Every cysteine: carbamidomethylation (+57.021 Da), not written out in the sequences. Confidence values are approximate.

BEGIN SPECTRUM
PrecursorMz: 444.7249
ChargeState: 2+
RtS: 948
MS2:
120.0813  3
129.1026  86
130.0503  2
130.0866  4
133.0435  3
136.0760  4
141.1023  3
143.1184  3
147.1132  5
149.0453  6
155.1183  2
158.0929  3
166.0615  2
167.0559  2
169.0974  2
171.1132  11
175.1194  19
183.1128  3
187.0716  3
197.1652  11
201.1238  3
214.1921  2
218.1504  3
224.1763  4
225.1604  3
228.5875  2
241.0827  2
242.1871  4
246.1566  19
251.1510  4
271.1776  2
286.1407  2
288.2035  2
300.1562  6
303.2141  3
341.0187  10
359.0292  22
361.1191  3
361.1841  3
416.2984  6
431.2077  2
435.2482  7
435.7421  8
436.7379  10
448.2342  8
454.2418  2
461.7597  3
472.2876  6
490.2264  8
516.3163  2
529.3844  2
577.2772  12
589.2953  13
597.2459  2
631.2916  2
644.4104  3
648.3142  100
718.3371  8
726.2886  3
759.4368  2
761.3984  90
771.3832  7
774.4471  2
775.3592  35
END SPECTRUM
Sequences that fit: {"LGEVEDAR": "99%"}
Elemental formula: C36H61N11O15
Calculated monoisotopic mass: 887.4349 Da
Precursor error: +0.4 ppm
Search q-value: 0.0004
Precursor neutral mass: 887.435 Da
Residues whose order the peaks leave open: none
Assignments: 143.1184 is a2, 158.0929 is y1-NH3, 171.1132 is b2, 175.1194 is y1, 246.1566 is y2, 286.1407 is int GEV, 300.1562 is b3, 361.1841 is y3, 490.2264 is y4, 589.2953 is y5, 718.3371 is y6, 775.3592 is y7

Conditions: The sample under study is from Homo sapiens. The study characterises the protein content of stress granules in a neural human cell model carrying wild-type FUS or the ALS-linked FUS P525L mutant. Stress granules induced by arsenite were immunoprecipitated through GFP-tagged G3BP1, with beads-only controls, in triplicate. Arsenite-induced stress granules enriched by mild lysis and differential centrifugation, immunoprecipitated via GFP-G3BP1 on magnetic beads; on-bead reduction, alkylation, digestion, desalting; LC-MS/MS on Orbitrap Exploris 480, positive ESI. Sample details: material: stress granule immunoprecipitate; genotype: FUS P525L; treatment: anti-GFP pull-down (GFP-G3BP1); stress: sodium arsenite 0.5 mM. The sample was digested using trypsin. Acquired on Orbitrap Exploris 480 with HCD.